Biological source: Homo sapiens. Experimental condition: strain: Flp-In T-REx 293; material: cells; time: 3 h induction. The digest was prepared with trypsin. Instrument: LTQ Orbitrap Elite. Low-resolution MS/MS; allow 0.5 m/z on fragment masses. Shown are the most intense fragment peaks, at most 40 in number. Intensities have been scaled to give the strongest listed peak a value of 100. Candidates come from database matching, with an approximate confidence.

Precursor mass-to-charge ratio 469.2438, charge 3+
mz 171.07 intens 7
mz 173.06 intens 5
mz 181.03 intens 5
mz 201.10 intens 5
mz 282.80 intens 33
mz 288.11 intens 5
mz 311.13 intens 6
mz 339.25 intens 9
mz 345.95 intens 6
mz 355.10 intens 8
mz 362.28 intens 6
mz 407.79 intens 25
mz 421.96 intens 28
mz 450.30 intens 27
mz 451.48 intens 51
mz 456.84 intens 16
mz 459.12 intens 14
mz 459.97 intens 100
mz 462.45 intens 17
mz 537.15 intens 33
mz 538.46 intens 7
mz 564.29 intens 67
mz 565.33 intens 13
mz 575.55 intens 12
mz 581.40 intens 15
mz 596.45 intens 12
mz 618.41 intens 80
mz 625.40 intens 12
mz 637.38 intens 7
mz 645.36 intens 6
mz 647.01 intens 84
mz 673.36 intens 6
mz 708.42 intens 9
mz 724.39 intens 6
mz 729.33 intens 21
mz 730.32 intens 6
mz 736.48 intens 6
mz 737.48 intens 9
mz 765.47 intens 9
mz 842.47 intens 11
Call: LGYEEHIPGQTR(+6)
Est. probability: 0.99
Mods: a heavy SILAC label on R12
Formula: C55[13C]6H94N18O20
Precursor mass error: +0.2 ppm
Species: Homo sapiens
Observed mass: 1404.710 Da
Order not shown by the fragments: P8-T11
Ion assignments:
mz 171.07 intens 7 "b2"
mz 173.06 intens 5 "?"
mz 181.03 intens 5 "y1"
mz 201.10 intens 5 "?"
mz 282.80 intens 33 "y5²⁺"
mz 288.11 intens 5 "?"
mz 311.13 intens 6 "?"
mz 339.25 intens 9 "y6²⁺"
mz 345.95 intens 6 "?"
mz 355.10 intens 8 "?"
mz 362.28 intens 6 "?"
mz 407.79 intens 25 "y7²⁺"
mz 421.96 intens 28 "b7²⁺"
mz 450.30 intens 27 "y4-NH3"
mz 451.48 intens 51 "?"
mz 456.84 intens 16 "?"
mz 459.12 intens 14 "?"
mz 459.97 intens 100 "?"
mz 462.45 intens 17 "?"
mz 537.15 intens 33 "y9²⁺"
mz 538.46 intens 7 "?"
mz 564.29 intens 67 "y5"
mz 565.33 intens 13 "y5 isotope"
mz 575.55 intens 12 "?"
mz 581.40 intens 15 "?"
mz 596.45 intens 12 "?"
mz 618.41 intens 80 "y10²⁺"
mz 625.40 intens 12 "?"
mz 637.38 intens 7 "?"
mz 645.36 intens 6 "?"
mz 647.01 intens 84 "y11²⁺"
mz 673.36 intens 6 "?"
mz 708.42 intens 9 "?"
mz 724.39 intens 6 "?"
mz 729.33 intens 21 "b6"
mz 730.32 intens 6 "b6 isotope"
mz 736.48 intens 6 "?"
mz 737.48 intens 9 "?"
mz 765.47 intens 9 "?"
mz 842.47 intens 11 "b7"